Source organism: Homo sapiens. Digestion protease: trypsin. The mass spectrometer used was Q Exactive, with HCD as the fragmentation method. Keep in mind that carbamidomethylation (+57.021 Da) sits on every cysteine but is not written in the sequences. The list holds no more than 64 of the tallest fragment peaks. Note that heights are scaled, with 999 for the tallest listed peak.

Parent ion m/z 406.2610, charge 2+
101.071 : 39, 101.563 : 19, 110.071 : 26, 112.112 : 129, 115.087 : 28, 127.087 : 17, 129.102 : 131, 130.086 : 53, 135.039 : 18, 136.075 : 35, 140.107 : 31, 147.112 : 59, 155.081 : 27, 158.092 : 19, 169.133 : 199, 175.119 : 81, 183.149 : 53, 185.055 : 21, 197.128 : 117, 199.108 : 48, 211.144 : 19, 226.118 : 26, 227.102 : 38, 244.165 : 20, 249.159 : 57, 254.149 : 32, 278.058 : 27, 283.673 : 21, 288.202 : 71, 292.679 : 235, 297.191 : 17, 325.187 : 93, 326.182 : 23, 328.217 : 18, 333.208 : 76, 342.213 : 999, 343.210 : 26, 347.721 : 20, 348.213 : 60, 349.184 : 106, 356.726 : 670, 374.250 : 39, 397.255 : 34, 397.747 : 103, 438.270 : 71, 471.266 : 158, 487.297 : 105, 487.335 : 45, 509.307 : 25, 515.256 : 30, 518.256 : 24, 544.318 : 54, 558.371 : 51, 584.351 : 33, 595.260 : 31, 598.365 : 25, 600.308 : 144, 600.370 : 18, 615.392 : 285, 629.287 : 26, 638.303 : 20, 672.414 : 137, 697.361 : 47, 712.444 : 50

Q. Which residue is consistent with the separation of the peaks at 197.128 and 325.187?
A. For a gap of 128.059, the match is glutamine (Q), with residue mass 128.059.

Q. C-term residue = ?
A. Arginine, symbol R.

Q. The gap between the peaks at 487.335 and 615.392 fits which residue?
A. The peaks are 128.057 apart, matching glutamine (Q) with residue mass 128.059.

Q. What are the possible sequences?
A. VPQLKAR
Estimated probability: 0.95
Could also be: none close

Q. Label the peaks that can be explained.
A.
  356.726 y6^2
  615.392 y5
  169.133 a2
  197.128 b2
  397.747 precursor-NH3^2
  325.187 b3
  175.119 y1
  438.270 b4
  348.213 y6-NH3^2
  712.444 y6
  487.335 y4
  101.071 imm Q
  374.250 y3
  397.255 precursor-H2O^2
  598.365 y5-NH3
  158.092 y1-NH3
  297.191 a3

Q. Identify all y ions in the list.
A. y1, y3, y4, y5 and y6.